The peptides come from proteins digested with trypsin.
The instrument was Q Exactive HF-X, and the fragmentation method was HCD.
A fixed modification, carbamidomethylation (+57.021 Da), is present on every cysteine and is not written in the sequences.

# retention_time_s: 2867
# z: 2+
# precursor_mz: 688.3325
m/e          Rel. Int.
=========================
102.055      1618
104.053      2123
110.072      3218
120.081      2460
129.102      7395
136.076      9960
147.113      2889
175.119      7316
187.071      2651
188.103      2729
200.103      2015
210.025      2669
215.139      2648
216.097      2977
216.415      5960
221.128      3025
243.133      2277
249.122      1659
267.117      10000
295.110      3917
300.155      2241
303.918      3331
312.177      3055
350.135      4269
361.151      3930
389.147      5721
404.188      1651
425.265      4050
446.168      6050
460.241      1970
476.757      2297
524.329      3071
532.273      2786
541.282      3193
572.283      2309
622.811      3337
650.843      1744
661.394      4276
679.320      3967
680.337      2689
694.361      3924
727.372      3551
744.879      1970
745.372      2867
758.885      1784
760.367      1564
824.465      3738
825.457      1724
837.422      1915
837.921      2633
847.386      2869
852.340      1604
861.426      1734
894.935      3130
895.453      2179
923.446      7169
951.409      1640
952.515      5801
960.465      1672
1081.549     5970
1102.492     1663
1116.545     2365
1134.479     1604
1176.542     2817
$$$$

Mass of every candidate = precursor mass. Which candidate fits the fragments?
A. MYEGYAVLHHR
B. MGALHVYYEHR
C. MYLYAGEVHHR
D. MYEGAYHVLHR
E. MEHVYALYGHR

Pick D, MYEGAYHVLHR. Ion matches (b and y): 9 for A, 4 for B, 6 for C, 14 for D and 4 for E.

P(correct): 0.99
Matched peaks:
175.119	y1
312.177	y2
425.265	y3
524.329	y4
661.394	y5
824.465	y6
952.515	y8
476.757	y8^2+
1081.549	y9
541.282	y9^2+
622.811	y10^2+
295.110	b2
852.340	b7
951.409	b8
532.273	y9-H2O^2+
267.117	a2
679.320	precursor-H2O^2+
350.135	internal-YEG
102.055	Imm-E
104.053	Imm-M
110.072	Imm-H
136.076	Imm-Y